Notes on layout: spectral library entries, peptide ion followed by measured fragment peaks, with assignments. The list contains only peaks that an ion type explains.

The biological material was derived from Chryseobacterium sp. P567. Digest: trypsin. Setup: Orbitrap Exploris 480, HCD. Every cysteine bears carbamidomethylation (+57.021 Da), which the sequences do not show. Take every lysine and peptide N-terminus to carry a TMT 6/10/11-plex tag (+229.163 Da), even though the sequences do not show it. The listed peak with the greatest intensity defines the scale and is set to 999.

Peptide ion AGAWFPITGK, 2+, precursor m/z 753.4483
<pre>
(120.081 47) = Imm-F
(159.091 43) = Imm-W
(230.170 493) = tag ion
(273.212 91) = a1
(301.207 149) = b1
(358.229 134) = b2
(376.275 137) = y1
(401.271 130) = a3
(429.265 429) = b3
(433.297 191) = y2
(534.344 282) = y3
(587.350 251) = a4
(615.345 551) = b4
(647.428 76) = y4
(734.418 245) = a5
(744.481 999) = y5
(762.412 549) = b5
(859.464 31) = b6
(891.549 277) = y6
(944.553 33) = a7
(972.549 86) = b7
(1073.599 50) = b8
(1077.628 116) = y7
(1130.619 95) = b9
(1205.687 90) = y9
</pre>
Estimated confidence: very strong

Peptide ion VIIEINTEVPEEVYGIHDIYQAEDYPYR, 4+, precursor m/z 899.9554
<pre>
(110.071 200) = Imm-H
(136.075 183) = Imm-Y
(175.119 82) = y1
(197.128 104) = internal VP
(198.087 199) = internal NT-H2O
(199.108 97) = internal PE-CO
(216.098 84) = internal NT
(227.102 201) = internal PE
(230.170 208) = tag ion
(231.097 121) = internal TE
(329.238 226) = b1
(356.145 342) = internal PEE
(435.235 133) = y3
(442.322 188) = b2
(455.213 181) = internal EVPE
(555.406 323) = b3
(598.298 514) = y4
(684.449 999) = b4
(713.325 83) = y5
(797.531 518) = b5
(842.365 101) = y6
(911.574 250) = b6
(913.405 157) = y7
(1041.464 183) = y8
(1141.665 212) = b8
(1179.041 309) = y19^2
(1204.525 220) = y9
(1317.610 152) = y10
(1432.641 163) = y11
(1569.694 224) = y12
</pre>
Estimated confidence: very strong